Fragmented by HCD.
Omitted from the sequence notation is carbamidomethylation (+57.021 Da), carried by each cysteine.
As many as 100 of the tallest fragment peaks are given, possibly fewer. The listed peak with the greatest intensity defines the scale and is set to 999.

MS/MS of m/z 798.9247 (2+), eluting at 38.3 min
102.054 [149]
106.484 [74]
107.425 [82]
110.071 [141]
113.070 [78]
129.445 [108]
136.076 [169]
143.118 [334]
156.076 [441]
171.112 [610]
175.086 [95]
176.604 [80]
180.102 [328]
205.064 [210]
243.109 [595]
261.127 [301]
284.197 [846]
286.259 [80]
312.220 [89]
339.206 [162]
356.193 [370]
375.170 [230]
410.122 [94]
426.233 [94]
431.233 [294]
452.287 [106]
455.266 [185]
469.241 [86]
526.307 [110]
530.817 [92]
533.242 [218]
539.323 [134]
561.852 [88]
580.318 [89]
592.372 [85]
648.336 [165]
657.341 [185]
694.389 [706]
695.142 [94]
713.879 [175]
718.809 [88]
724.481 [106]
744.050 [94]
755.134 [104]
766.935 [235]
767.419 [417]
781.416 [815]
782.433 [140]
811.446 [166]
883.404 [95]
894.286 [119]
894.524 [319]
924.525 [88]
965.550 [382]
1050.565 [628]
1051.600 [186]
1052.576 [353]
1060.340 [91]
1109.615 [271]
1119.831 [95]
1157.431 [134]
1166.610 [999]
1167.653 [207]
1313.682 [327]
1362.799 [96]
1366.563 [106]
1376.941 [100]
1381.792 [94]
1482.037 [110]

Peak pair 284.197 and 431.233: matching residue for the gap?
The interval measures 147.036 and matches methionine (M) with oxidation, residue mass 147.035.

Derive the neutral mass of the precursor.
1595.835 Da = 2 × (m/z − 1.00728).

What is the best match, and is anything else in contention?
AVLM[Oxidation]GGSALSPAAVISH
Probability correct: 99%
Not ruled out: n/a

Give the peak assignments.
1166.610 y13
284.197 b3
781.416 y8
694.389 y7
171.112 b2
243.109 y2
156.076 y1
965.550 y10
356.193 y3
1052.576 y11
143.118 a2
261.127 internal LM[Oxidation]
431.233 b4
1109.615 y12
375.170 internal LM[Oxidation]GG
205.064 internal M[Oxidation]G
657.341 y14^2
455.266 y4
713.879 y15^2
648.336 y14-18^2
339.206 internal PAAV
110.071 Imm-H
539.323 internal PAAVIS
526.307 y5
452.287 internal PAAVI